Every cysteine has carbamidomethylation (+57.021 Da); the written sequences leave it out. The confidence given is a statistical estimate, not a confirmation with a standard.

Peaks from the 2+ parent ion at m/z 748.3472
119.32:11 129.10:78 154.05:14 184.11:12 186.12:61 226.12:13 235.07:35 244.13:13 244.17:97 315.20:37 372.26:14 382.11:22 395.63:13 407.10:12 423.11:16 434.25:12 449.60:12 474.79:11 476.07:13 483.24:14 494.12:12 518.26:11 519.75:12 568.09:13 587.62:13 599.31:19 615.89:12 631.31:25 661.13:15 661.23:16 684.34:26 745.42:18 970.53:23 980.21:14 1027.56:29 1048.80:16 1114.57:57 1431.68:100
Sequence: SM[Oxidation]M[Oxidation]SGPQANTSKPK
Match probability: 99%
Modified residues: oxidation on M2 and oxidation on M3; Chemical formula: C59H102N18O23S2; Calculated mass: 1494.6807 Da; Share of listed intensity explained: 42%; From protein: DUF4168 domain-containing protein (SAMN05444388_102521, A0A1M5JGB3); Order not fixed by the main ion series: S1-M2, P6-Q7, A8-S11, P13-K14
Identified fragments: 129.10: y1-H2O, 235.07: b2, 244.17: y2, 372.26: y3, 382.11: b3, 631.31: y12²⁺, 745.42: y7, 970.53: y9, 1027.56: y10, 1114.57: y11

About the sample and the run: Species sampled: Flavobacterium johnsoniae. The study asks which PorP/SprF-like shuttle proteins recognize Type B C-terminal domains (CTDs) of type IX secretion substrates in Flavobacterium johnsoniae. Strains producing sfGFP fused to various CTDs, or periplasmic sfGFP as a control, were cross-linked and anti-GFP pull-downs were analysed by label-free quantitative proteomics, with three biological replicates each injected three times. Digestion: trypsin. The instrument was Q Exactive Plus. Charge deconvolution was applied to those fragments whose charge was readable.